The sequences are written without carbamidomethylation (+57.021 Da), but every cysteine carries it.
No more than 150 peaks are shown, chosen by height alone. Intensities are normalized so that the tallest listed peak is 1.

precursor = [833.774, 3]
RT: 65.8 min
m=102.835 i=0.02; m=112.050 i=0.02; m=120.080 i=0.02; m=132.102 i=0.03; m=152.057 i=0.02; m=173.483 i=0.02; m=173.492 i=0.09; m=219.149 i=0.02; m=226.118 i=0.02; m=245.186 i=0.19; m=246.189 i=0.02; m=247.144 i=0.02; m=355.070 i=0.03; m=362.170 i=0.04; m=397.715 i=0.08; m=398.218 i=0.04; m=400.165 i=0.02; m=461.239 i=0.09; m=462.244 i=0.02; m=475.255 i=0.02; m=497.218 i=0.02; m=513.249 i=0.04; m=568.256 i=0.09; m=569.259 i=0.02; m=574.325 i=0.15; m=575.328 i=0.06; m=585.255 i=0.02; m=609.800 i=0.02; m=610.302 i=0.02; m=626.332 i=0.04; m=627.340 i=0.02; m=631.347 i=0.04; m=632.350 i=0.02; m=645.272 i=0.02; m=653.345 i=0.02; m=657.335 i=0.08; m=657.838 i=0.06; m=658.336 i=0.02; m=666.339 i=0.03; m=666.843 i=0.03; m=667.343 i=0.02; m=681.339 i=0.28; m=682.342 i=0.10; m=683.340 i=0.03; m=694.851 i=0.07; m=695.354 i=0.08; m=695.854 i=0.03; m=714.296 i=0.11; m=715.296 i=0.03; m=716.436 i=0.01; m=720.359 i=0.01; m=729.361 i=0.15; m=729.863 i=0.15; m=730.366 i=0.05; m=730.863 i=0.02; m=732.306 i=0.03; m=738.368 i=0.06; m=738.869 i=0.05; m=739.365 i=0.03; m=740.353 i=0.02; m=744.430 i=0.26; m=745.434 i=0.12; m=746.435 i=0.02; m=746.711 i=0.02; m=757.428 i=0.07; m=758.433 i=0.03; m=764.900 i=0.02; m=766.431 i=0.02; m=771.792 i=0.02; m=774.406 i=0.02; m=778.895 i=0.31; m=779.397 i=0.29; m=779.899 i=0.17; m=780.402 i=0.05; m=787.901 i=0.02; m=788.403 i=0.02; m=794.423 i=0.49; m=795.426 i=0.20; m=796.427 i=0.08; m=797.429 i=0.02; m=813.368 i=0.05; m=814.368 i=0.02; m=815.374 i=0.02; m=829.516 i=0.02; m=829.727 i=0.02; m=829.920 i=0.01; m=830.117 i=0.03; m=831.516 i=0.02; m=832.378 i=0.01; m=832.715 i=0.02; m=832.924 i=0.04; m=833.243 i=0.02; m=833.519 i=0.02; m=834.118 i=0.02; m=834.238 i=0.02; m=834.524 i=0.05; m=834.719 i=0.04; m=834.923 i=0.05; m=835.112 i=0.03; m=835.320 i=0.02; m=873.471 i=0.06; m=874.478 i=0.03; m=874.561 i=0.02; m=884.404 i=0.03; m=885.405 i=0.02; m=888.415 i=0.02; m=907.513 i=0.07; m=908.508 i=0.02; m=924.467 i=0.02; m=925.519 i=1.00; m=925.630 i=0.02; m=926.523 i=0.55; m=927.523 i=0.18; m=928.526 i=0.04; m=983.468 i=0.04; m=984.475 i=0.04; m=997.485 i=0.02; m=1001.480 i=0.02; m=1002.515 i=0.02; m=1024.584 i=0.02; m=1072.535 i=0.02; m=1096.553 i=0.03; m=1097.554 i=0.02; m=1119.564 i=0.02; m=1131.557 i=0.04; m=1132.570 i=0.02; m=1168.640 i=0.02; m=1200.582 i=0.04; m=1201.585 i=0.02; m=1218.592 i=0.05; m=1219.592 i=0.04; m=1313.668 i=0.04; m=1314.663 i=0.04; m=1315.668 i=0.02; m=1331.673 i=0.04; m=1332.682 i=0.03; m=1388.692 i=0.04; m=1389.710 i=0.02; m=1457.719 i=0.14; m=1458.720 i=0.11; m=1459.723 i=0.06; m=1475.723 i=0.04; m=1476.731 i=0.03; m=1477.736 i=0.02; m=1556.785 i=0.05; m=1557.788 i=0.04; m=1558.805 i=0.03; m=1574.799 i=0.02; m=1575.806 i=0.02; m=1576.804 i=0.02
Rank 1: FVDVLGLEEESLGSVPAPACALLL - near certain
Elemental formula: C113H183N25O36S
Intensity explained: 48%
Protein match: Ubiquitin carboxyl-terminal hydrolase isozyme L1 (UCHL1, P09936)
Location: 28-51
Organism: Homo sapiens
Observed mass: 2498.300 Da
Termini: one end was not made by the enzyme
Matched peaks: imm(F) at 120.080, y1 at 132.102, a2 at 219.149, y2 at 245.186, y2 iso1 at 246.189, b2 at 247.144, b3 at 362.170, int APAC at 400.165, b4 at 461.239, b4 iso1 at 462.244, int PAPAC at 497.218, int PACAL at 513.249, int PAPACA at 568.256, int PAPACA iso1 at 569.259, b5 at 574.325, b5 iso1 at 575.328, int PACALL at 626.332, int PACALL iso1 at 627.340, b6 at 631.347, b6 iso1 at 632.350, a7 at 716.436, b7 at 744.430, b7 iso1 at 745.434, b7 iso2 at 746.435, y7 at 757.428, y7 iso1 at 758.433, b8 at 873.471, b8 iso1 at 874.478, y9 at 925.519, y9 iso1 at 926.523, y9 iso2 at 927.523, y9 iso3 at 928.526, b9 at 1002.515, y10 at 1024.584, b10 at 1131.557, b10 iso1 at 1132.570, y12 at 1168.640, b11-H2O at 1200.582, b11-H2O iso1 at 1201.585, b11 at 1218.592, b11 iso1 at 1219.592, b12-H2O at 1313.668, b12-H2O iso1 at 1314.663, b12-H2O iso2 at 1315.668, b12 at 1331.673, b12 iso1 at 1332.682, b13 at 1388.692, b14-H2O at 1457.719, b14-H2O iso1 at 1458.720, b14-H2O iso2 at 1459.723, b14 at 1475.723, b14 iso1 at 1476.731, b14 iso2 at 1477.736, b15-H2O at 1556.785, b15-H2O iso1 at 1557.788, b15-H2O iso2 at 1558.805, b15 at 1574.799, b15 iso1 at 1575.806, b15 iso2 at 1576.804

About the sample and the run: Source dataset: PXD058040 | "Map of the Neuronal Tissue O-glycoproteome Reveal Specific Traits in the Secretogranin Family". The biological material was derived from Homo sapiens. Experimental condition: strain: SH-SY5Y; material: conditioned culture medium (secretome); genotype: wild type; medium: serum-free RPMI. Cleaved with trypsin. MS instrument: Orbitrap Fusion | fragmentation: HCD.